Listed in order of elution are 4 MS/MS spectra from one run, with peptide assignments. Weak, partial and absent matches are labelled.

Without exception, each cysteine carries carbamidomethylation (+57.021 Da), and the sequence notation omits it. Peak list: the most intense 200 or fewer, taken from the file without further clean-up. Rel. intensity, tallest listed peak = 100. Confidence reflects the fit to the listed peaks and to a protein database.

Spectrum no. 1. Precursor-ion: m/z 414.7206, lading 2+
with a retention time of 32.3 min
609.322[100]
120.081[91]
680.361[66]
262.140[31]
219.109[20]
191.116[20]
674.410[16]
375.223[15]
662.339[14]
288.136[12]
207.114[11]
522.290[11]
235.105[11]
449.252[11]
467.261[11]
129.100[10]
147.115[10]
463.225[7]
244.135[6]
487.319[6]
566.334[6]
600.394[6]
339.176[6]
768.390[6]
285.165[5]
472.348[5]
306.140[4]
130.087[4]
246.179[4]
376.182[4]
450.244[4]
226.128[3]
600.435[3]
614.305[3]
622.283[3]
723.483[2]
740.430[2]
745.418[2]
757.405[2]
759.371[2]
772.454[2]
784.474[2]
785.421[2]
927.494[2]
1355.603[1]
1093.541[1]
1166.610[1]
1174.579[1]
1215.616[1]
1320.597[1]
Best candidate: AFSGRYK (about even)
Ion assignments: y1 at 147.12 | y6 at 757.41 | b2 at 219.11 | b3 at 306.14 | y1-NH3 at 130.09 | y3-NH3 at 449.25 | b3-H2O at 288.14 | a2 at 191.12 | imm F at 120.08

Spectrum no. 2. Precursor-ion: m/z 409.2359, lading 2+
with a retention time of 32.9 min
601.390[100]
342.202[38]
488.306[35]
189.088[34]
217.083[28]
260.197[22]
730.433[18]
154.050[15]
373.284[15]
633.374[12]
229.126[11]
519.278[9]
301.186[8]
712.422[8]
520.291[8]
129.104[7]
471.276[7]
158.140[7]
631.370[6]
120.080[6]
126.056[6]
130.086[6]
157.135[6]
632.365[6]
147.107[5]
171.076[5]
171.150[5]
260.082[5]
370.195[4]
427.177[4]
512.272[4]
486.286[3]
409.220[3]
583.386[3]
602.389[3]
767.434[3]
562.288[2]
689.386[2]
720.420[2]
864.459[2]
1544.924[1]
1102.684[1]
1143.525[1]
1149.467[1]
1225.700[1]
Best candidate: SEIDLLK (highly likely)
Molecular formula: C36H64N8O13
Stretches of unproven order: L6-K7
Ion assignments: y2 at 260.20 | y3 at 373.28 | y4 at 488.31 | y5 at 601.39 | y6 at 730.43 | b2 at 217.08 | y1-NH3 at 130.09 | y4-NH3 at 471.28 | y5-H2O at 583.39 | y6-H2O at 712.42 | b4-H2O at 427.18 | a2 at 189.09 | int(IDL) at 342.20 | y5+i at 602.39

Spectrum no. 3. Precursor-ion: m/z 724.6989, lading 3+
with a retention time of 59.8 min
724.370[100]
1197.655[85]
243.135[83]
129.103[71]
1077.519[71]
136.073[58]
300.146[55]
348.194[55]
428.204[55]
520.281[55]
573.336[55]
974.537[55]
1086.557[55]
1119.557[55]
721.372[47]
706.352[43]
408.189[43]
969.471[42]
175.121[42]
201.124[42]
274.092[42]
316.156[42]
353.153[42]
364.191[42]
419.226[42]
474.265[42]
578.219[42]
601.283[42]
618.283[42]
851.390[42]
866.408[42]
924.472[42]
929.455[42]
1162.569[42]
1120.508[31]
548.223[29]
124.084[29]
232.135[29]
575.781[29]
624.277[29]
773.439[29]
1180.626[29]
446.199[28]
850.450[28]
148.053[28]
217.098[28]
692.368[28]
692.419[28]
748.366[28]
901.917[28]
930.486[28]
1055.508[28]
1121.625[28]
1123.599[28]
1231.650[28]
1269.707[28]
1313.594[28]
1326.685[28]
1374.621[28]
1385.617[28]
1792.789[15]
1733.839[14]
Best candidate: no peptide assigned

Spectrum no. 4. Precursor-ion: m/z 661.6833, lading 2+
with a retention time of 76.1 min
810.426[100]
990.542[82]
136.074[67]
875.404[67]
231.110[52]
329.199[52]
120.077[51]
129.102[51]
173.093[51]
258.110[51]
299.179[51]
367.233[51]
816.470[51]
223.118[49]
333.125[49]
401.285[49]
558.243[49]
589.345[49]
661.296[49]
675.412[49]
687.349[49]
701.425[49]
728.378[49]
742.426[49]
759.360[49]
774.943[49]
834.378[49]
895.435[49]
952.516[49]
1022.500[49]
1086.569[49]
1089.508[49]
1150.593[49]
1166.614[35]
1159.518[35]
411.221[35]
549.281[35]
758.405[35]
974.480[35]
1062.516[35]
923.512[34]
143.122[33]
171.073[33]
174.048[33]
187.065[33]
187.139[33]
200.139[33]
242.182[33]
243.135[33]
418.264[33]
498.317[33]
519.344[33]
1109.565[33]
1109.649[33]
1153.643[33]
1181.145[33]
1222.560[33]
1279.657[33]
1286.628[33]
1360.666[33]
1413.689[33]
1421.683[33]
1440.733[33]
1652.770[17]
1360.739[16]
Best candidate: no peptide assigned

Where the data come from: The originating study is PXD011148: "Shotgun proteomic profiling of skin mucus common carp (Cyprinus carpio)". Origin (species): Cyprinus carpio. The study examines how common carp skin mucus proteins change after exposure to the ciliate parasite Ichthyophthirius multifiliis. Fish were exposed by cohabitation with naturally infected gourami, and their skin mucus was sampled at 1 and 9 days post-exposure, alongside non-exposed controls (3 fish per group). The sample: material: skin mucus; treatment: Ichthyophthirius multifiliis exposure by cohabitation; time: 1 day post-exposure; group: exposed 1 day. Proteins were subjected to digestion with trypsin. Note that the instrument was TripleTOF 5600.